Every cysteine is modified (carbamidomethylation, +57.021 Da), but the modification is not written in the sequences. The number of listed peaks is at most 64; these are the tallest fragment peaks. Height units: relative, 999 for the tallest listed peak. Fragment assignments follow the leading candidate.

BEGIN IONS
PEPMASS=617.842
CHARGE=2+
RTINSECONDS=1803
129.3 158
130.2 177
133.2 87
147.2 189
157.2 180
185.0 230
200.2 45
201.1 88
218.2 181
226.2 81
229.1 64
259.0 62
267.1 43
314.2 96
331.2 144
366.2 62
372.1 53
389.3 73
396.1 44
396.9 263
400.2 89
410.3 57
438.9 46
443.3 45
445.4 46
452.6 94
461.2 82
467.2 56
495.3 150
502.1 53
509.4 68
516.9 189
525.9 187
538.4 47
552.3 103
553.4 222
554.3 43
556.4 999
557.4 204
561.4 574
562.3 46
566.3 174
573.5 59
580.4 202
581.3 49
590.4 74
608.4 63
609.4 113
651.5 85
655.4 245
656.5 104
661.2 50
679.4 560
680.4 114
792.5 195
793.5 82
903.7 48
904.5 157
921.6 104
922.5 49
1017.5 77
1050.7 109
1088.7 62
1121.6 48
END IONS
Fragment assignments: y1 +K at 147.2; y2 +A at 218.2; y3 +L at 331.2; y5 +PQ at 556.4; y6 +V at 655.4; y7 +H at 792.5; y7²⁺ at 396.9; y8 +E at 921.6; y9 +E at 1050.7; y9²⁺ at 525.9; y10 +A at 1121.6; y10²⁺ at 561.4; b2 +IA at 185.0; b3 +E at 314.2; b4 +E at 443.3; b5 +H at 580.4; b6 +V at 679.4; b8 +PQ at 904.5; b9 +L at 1017.5; b10 +A at 1088.7; y1-NH3 at 130.2; y2-H2O at 200.2; y2-NH3 at 201.1; y5-H2O at 538.4; y8-H2O at 903.7; y9-H2O²⁺ at 516.9; a2 at 157.2; a5 or y10-H2O²⁺ at 552.3; y5 iso1 at 557.4; b5 iso1 at 581.3; y6 iso1 at 656.5; b6 iso1 at 680.4; y7 iso1 at 793.5; y8 iso1 at 922.5
Peptide matches:
1. IAEEHVPQLAK (99%)
Calculated monoisotopic mass: 1233.6717 Da; Cleavages seen: 9 of 10; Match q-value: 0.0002; Residues the ladder does not order: P7-Q8

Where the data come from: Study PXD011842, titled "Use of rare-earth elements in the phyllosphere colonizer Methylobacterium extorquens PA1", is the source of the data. Sample: Methylorubrum extorquens PA1. Conditions of this sample: strain: PA1; material: bacterial cells. For digestion, trypsin was used. Precursors were fragmented using HCD; instrument: Orbitrap Fusion. MS2 resolution: low (0.5 m/z tolerance).